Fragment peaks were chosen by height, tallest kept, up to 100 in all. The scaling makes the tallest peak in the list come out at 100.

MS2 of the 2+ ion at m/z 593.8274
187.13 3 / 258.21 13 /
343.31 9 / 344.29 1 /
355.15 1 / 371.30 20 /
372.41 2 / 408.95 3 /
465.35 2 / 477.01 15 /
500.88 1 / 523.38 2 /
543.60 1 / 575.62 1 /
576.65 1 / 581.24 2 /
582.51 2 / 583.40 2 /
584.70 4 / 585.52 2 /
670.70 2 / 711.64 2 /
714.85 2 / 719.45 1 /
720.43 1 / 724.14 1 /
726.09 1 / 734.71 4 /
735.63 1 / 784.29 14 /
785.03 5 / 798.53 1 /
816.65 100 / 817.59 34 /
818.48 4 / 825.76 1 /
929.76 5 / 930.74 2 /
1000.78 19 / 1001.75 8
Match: SVAIPGWSELK (99%)
Chemical formula: C55H87N13O16 | Monoisotopic mass: 1185.6394 Da | Explained intensity: 74% | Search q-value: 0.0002 | Precursor neutral mass: 1185.640 Da | Order not fixed by the main ion series: S1-V2, P5-K11
Ion assignments: 187.13 -> b_2, 258.21 -> b_3, 343.31 -> a_4, 371.30 -> b_4, 408.95 -> y_7 2+, 465.35 -> y_8 2+, 816.65 -> y_7, 817.59 -> y_7 isotope, 929.76 -> y_8, 930.74 -> y_8 isotope, 1000.78 -> y_9, 1001.75 -> y_9 isotope

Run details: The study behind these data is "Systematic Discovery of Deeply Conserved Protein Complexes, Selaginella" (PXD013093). Origin (species): Selaginella moellendorffii. Recorded for this sample: run type: fraction series; material: green tissue; extract: native protein extract, size exclusion chromatography; fraction: SEC fraction 23. The peptides result from digestion with trypsin. MS used: Orbitrap Fusion Lumos. MS2 resolution: low (0.5 m/z tolerance).